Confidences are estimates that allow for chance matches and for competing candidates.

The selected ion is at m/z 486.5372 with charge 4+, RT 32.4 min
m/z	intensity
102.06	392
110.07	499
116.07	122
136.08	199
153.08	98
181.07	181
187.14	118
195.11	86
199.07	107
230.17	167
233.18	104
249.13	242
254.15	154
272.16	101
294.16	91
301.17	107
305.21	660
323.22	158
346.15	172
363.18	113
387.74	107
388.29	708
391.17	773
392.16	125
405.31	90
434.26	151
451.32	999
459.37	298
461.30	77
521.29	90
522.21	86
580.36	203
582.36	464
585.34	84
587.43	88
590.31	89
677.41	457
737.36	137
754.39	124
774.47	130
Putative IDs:
  [+304.2071]-ESSEK[+304.2071]PPEK[+304.2071] - near certain
Modifications: a TMTpro tag on the N-terminus, a TMTpro tag on K5 and a TMTpro tag on K9 | Molecular formula: C67[13C]21H146N14[15N]6O27 | Share of listed intensity explained: 38% | Bonds covered: 7 of 8 | Protein match: Microtubule-associated protein 1A (MAP1A, P78559) | Position in protein: 365-373 | Precursor neutral mass: 1942.120 Da | Residues whose order the peaks leave open: S3-E4
Explained peaks:
102.06	392	E immonium
110.07	499	unassigned
116.07	122	unassigned
136.08	199	unassigned
153.08	98	unassigned
181.07	181	unassigned
187.14	118	unassigned
195.11	86	unassigned
199.07	107	unassigned
230.17	167	unassigned
233.18	104	unassigned
249.13	242	unassigned
254.15	154	unassigned
272.16	101	unassigned
294.16	91	unassigned
301.17	107	unassigned
305.21	660	intact tag
323.22	158	unassigned
346.15	172	unassigned
363.18	113	unassigned
387.74	107	y4(2+)
388.29	708	unassigned
391.17	773	unassigned
392.16	125	unassigned
405.31	90	unassigned
434.26	151	b1
451.32	999	y1
459.37	298	unassigned
461.30	77	unassigned
521.29	90	b2
522.21	86	unassigned
580.36	203	y2
582.36	464	unassigned
585.34	84	b5(2+)
587.43	88	unassigned
590.31	89	b3-H2O
677.41	457	y3
737.36	137	b4
754.39	124	unassigned
774.47	130	y4

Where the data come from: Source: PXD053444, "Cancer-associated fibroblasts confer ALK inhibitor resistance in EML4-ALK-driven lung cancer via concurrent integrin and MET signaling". The sample derives from Homo sapiens. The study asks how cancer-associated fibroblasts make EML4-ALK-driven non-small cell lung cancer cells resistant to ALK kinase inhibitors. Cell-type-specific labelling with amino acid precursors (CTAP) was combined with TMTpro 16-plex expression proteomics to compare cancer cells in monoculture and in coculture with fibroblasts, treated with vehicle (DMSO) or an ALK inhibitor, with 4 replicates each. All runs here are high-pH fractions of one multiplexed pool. Experimental condition: run type: fraction series; extract: whole proteome (no phospho-enrichment); tmt channels: vehicle (DMSO) or ALK inhibitor (AL1), monoculture or coculture with fibroblasts, 4 replicates each; fraction: 11. The enzyme used for digestion was trypsin. Fragmentation: HCD; instrument: Q Exactive.